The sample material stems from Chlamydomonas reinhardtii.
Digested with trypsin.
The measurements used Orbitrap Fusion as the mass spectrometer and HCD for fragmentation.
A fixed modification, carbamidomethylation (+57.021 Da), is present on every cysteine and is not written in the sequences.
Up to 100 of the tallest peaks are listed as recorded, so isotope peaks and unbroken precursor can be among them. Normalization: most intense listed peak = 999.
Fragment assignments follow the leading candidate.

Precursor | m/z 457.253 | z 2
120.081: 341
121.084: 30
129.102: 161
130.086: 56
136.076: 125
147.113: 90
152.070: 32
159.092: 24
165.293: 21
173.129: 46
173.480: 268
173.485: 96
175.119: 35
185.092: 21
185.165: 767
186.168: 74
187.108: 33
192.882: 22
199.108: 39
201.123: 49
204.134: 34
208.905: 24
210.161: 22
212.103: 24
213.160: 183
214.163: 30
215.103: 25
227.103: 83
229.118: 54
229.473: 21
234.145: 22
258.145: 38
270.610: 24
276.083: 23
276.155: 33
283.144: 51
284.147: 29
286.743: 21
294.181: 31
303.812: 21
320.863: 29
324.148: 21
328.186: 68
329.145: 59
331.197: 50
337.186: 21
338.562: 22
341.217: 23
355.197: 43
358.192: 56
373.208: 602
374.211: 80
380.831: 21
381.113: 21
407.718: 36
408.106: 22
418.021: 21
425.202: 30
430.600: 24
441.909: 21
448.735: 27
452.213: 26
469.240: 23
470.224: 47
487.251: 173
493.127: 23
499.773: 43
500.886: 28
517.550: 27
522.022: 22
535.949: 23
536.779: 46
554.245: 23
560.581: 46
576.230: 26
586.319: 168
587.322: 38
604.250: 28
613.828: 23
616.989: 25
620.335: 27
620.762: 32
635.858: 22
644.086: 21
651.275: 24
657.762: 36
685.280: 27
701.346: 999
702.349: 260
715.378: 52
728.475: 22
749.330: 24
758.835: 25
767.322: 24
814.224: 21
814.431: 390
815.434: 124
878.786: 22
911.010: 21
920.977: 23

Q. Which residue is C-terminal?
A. Lysine, written K.

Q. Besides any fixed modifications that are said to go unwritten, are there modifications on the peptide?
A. No modifications to list.

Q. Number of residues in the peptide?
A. Residues: 8.

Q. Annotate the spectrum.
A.
- 147.113: y1
- 276.155: y2
- 373.208: y3
- 487.251: y4
- 586.319: y5
- 701.346: y6
- 814.431: y7
- 407.718: y7²⁺
- 213.160: b2
- 328.186: b3
- 129.102: y1-H2O
- 130.086: y1-NH3
- 258.145: y2-H2O
- 355.197: y3-H2O
- 469.240: y4-H2O
- 470.224: y4-NH3
- 620.335: b6-H2O
- 185.165: a2
- 448.735: parent-NH3²⁺
- 187.108: int DV-CO
- 199.108: int PE-CO
- 201.123: int LD-CO
- 212.103: int NP
- 215.103: int DV
- 227.103: int PE
- 229.118: int LD
- 329.145: int DVN
- 186.168: a2+i
- 214.163: b2+i
- 374.211: y3+i
- 587.322: y5+i
- 702.349: y6+i
- 815.434: y7+i

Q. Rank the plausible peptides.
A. VLDVNPEK
ID confidence: 99%

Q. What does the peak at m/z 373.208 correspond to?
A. m/z 373.208, ion y3, the last 3 residues (PEK), charge 1+.

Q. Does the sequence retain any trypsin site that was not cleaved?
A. No, none.